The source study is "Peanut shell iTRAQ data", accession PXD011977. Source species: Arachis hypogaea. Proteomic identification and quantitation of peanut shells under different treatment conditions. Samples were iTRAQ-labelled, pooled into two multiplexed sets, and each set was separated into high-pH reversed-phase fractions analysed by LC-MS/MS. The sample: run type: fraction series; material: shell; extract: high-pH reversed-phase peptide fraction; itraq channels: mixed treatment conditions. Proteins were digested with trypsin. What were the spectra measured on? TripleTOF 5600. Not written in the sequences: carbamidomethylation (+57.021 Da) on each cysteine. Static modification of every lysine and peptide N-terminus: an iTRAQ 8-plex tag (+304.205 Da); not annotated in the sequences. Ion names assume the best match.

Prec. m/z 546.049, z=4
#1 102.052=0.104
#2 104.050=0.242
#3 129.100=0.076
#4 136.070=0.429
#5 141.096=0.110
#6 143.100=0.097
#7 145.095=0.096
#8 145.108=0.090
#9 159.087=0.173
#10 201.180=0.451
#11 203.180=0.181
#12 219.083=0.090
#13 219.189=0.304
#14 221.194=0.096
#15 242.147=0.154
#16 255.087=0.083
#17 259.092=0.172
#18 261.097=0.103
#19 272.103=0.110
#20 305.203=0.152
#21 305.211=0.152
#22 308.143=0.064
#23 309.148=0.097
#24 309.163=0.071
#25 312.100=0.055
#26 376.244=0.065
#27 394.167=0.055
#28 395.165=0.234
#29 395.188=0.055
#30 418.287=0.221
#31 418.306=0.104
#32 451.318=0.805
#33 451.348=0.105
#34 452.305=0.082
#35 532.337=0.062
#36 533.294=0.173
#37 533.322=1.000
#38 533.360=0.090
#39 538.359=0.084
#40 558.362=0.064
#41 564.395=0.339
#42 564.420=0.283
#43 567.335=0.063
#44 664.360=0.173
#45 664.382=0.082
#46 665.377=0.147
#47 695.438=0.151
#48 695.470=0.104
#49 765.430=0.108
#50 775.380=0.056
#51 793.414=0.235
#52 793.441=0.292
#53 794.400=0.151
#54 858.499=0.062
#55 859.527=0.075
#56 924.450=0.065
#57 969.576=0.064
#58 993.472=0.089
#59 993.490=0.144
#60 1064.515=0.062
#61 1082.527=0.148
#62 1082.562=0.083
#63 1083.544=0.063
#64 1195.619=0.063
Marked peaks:
  451.318 y_1 +K
  564.395 y_2 +I
  695.438 y_3 +M
  858.499 y_4 +Y
  533.322 b_2 +LD
  664.360 b_3 +M
  793.414 b_4 +E
  924.450 b_5 +M
  1082.527 b_7 +SA
  1195.619 b_8 +L
  993.472 b_6-18
  1064.515 b_7-18
  104.050 immonium M
  305.211 cleaved tag
Call: LDMEMSALQYMIK - near certain
Modifications: only the fixed ones
Molecular formula: C82[13C]14H161N21[15N]2O27S3
Calculated mass: 2180.1505 Da
Intensity explained: 36%
Bond coverage: 10 of 12
Protein: ABC transporter domain-containing protein (Ahy_A08g039361, A0A445BWK1)
Species: Arachis hypogaea
Order not fixed by the main ion series: L1-D2, S6-A7